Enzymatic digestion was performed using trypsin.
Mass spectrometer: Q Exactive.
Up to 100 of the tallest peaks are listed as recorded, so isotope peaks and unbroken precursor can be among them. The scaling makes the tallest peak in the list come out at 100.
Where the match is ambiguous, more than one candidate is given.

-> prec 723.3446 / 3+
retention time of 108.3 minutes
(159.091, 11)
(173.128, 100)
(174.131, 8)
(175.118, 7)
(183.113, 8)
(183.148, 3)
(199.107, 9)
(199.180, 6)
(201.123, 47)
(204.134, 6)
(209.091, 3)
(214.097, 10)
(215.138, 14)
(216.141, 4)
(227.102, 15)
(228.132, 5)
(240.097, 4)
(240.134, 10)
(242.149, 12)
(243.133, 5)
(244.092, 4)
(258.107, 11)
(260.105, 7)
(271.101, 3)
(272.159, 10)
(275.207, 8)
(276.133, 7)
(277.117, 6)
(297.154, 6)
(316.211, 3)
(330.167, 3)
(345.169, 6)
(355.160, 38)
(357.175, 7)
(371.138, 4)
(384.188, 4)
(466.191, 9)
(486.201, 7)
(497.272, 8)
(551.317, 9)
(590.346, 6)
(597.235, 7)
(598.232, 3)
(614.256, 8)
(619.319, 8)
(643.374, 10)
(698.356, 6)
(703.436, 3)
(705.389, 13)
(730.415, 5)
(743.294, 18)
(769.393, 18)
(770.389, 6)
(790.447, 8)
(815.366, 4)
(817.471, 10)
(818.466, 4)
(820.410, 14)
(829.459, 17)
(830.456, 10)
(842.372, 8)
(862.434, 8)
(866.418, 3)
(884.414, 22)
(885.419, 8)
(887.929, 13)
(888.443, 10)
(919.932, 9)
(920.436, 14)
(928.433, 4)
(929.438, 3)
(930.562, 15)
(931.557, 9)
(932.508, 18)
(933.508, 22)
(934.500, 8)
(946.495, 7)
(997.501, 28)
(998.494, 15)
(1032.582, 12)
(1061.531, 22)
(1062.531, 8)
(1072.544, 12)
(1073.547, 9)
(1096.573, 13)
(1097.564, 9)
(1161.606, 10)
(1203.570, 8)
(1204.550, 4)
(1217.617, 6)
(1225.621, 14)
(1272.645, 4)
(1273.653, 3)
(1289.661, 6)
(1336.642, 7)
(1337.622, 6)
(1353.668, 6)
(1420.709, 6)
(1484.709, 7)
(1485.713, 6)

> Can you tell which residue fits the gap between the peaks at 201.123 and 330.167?
The interval measures 129.044 and matches glutamate (E), residue mass 129.043.

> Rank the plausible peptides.
SLEPEQMQEVLDAM[+15.9949]FEKK - high

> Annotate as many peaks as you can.
173.13 = a2, 201.12 = b2, 355.16 = int(PEQ), 997.50 = y8, 884.41 = y7, 933.51 = y8-CH4SO, 769.39 = y6, 1225.62 = y10, 920.44 = y15²⁺ iso1, 1096.57 = y9, 705.39 = y6-CH4SO, 1161.61 = y10-CH4SO, 919.93 = y15²⁺, 551.32 = y4, 275.21 = y2, 174.13 = a2 iso1, 614.26 = int(PEQMQ), 183.11 = b2-H2O, 885.42 = y7 iso1, 1484.71 = y12, 486.20 = int(PEQM), 357.18 = int(QEV), 1336.64 = y11-NH3, 1353.67 = y11, 1420.71 = y12-CH4SO, 1485.71 = y12 iso1, 770.39 = y6 iso1, 698.36 = y5, 815.37 = b7, 866.42 = y7-H2O, 330.17 = b3

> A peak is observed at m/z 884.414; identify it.
Ion: y7. m/z: 884.414. Corresponds to the last 7 residues (DAMFEKK), charge 1+.

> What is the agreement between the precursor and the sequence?
With a calculated m/z of 723.3465, the error comes to -2.6 ppm.

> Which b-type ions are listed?
b2, b3 and b7.